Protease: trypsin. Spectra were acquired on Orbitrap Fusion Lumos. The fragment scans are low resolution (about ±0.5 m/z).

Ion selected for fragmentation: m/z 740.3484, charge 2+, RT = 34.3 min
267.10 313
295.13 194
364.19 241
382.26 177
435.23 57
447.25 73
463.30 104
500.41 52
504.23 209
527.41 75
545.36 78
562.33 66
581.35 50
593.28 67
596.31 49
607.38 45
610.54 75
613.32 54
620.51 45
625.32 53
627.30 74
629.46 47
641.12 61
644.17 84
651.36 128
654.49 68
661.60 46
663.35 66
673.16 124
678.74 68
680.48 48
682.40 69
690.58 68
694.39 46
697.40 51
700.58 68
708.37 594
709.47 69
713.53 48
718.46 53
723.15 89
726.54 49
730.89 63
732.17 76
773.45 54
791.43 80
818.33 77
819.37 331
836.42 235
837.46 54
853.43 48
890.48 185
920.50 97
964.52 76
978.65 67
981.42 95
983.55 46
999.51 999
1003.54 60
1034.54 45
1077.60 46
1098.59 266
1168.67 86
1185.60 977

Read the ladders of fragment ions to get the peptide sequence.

Precursor m/z 740.3484 at 2+ works out to 1478.682 Da neutral mass.

y ions: C-terminus first, starting mass water plus a proton (19.018):
y? 447.25: +428.23 = a gap of unknown composition
y? 504.23: +56.98 = G
y? 651.36: +147.13 = F
y? 708.37: +57.01 = G
y? 836.42: +128.05 = K/Q
y? 999.51: +163.09 = Y
y? 1098.59: +99.08 = V
y? 1185.60: +87.01 = S
Remaining mass between the last y ion and MH+: 294.09 = possibly F + F, or F + M(+15.99), or M + Y, or M(+15.99) + M(+15.99)

b ions read from the N-terminal end; the starting point is a proton (1.007):
b2 295.13: +294.12 = possibly F + F, or F + M(+15.99), or M + Y, or M(+15.99) + M(+15.99)
b3 382.26: +87.13 = S
b5 644.17: +261.91 = possibly D + F, or D + M(+15.99), or M + M, or V + Y

Together the steps give [294.12]SVY(K/Q)GFG[428.23], with each open stretch written as its mass.

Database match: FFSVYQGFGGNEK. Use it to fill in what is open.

The gap of 294.12 is FF, calculated 294.137.
The gap of 428.23 is GNEK, calculated 428.202.
Its calculated mass is 1478.683 Da, and the precursor gives 1478.682.

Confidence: 0.99
Peak assignments: {"y9": 999.51, "y11": 1185.60, "y7": 708.37, "y8-NH3": 819.37, "a2": 267.10, "y10": 1098.59, "b3-H2O": 364.19, "y8": 836.42, "y5": 504.23, "b2": 295.13, "b3": 382.26, "y6": 651.36, "b4-H2O": 463.30, "y9-H2O": 981.42, "b5": 644.17, "y8-H2O": 818.33, "y4": 447.25, "y7 13C": 709.47, "y11++": 593.28, "y8 13C": 837.46, "y9++": 500.41}